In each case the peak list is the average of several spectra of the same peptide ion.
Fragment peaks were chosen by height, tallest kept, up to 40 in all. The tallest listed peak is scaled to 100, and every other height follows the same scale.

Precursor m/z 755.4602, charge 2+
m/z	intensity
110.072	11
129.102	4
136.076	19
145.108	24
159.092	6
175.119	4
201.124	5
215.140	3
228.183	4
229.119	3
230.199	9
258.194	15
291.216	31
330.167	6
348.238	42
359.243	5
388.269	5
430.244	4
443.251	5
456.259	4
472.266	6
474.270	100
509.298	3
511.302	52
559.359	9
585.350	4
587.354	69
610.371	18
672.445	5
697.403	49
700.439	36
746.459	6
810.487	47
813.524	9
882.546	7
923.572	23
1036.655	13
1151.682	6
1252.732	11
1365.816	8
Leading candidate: [+144.1021]-LTDLIISVYGK[+144.1021]
ID confidence: very strong
Mods: an iTRAQ 4-plex tag on the N-terminus and an iTRAQ 4-plex tag on K11; Monoisotopic mass: 1508.9058 Da; Backbone bonds with an ion: 10 of 10; Stretches of unproven order: none
Ion assignments:
m/z 136.076: Imm-Y
m/z 145.108: intact tag
m/z 201.124: internal IS
m/z 229.119: internal DL
m/z 230.199: a1
m/z 258.194: b1
m/z 291.216: y1
m/z 330.167: internal TDL
m/z 348.238: y2
m/z 359.243: b2
m/z 443.251: internal TDLI
m/z 456.259: b3-H2O
m/z 474.270: b3
m/z 511.302: y3
m/z 559.359: a4
m/z 587.354: b4
m/z 610.371: y4
m/z 672.445: a5
m/z 697.403: y5
m/z 700.439: b5
m/z 746.459: prec-H2O^2
m/z 810.487: y6
m/z 813.524: b6
m/z 882.546: b7-H2O
m/z 923.572: y7
m/z 1036.655: y8
m/z 1151.682: y9
m/z 1252.732: y10

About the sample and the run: Species sampled: Plasmodium falciparum. MS/MS fragmentation: HCD.